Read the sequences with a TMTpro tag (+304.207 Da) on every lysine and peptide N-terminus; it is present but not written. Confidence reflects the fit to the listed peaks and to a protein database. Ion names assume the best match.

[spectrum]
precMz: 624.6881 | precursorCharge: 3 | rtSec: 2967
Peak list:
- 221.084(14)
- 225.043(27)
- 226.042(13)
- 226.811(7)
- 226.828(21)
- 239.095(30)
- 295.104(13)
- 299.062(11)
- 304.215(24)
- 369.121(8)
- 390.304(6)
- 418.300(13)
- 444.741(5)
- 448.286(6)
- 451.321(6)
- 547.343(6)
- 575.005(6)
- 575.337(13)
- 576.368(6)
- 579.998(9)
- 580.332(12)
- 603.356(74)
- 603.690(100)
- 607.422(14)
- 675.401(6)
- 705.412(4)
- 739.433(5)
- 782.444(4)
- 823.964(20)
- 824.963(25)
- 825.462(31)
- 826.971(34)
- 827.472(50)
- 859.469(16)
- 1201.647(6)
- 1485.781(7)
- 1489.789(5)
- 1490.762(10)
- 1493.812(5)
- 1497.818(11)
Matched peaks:
607.422	y(2) +KR
304.215	y(2)++
418.300	b(1) +I
547.343	b(2) +E
675.401	b(3) +Q
1201.647	b(8)-CH4SO
390.304	a(1)
603.356	prec-CH4SO+++
603.690	prec-CH4SO+++ 13C
Likeliest peptide: IEQM(+15.99)LSQDKR (high, 90%)
Monoisotopic mass: 1871.0432 Da
Mass error: -0.4 ppm
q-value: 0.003
Observed mass: 1871.042 Da

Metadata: The enzyme used for digestion was trypsin. Recorded on Orbitrap Fusion Lumos.